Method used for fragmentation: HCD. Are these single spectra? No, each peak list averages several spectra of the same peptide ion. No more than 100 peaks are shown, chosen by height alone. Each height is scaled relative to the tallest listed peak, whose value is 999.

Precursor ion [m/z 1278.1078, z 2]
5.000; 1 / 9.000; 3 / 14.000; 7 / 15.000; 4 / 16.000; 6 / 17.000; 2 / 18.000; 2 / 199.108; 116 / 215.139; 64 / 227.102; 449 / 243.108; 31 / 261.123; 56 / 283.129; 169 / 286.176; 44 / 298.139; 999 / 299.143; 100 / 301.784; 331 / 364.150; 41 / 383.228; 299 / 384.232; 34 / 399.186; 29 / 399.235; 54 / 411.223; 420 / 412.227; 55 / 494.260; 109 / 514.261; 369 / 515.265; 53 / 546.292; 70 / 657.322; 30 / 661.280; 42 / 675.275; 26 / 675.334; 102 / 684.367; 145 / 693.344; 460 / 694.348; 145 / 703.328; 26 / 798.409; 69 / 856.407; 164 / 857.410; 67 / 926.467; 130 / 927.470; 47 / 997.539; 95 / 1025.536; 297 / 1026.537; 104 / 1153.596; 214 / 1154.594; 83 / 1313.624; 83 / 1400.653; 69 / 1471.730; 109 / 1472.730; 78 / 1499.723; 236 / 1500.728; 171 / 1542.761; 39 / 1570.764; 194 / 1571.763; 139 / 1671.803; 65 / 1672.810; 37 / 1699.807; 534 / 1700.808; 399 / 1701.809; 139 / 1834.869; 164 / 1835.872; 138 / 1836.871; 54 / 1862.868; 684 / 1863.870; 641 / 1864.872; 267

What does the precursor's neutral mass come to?
Computed: 2554.201 Da. Method: (m/z − 1.00728) × 2.

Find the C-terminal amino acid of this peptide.
The residue is tyrosine (Y).

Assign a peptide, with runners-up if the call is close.
RIEDGINQVQC(+57.02)SVAEYPEAITY [near certain]

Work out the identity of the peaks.
  199.108 int PE-CO
  215.139 int IT
  227.102 int PE
  243.108 int NQ
  261.123 int YP
  283.129 y2
  286.176 int AIT
  298.139 int PEA
  299.143 int PEA isotope
  364.150 int AEY
  399.235 b3
  411.223 int PEAI
  412.227 int PEAI isotope
  514.261 b4
  515.265 b4 isotope
  657.322 b11++
  675.334 y6-H2O
  684.367 b6
  693.344 y6
  694.348 y6 isotope
  798.409 b7
  856.407 y7
  857.410 y7 isotope
  926.467 b8
  927.470 b8 isotope
  997.539 a9
  1025.536 b9
  1026.537 b9 isotope
  1153.596 b10
  1154.594 b10 isotope
  1313.624 b11
  1400.653 b12
  1471.730 a13
  1472.730 a13 isotope
  1499.723 b13
  1500.728 b13 isotope
  1542.761 a14
  1570.764 b14
  1571.763 b14 isotope
  1671.803 a15
  1672.810 a15 isotope
  1699.807 b15
  1700.808 b15 isotope
  1701.809 b15 2nd isotope
  1834.869 a16
  1835.872 a16 isotope
  1836.871 a16 2nd isotope
  1862.868 b16
  1863.870 b16 isotope
  1864.872 b16 2nd isotope

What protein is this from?
RNA polymerase sigma factor RpoD (rpoD, P00579), residues 122 to 143.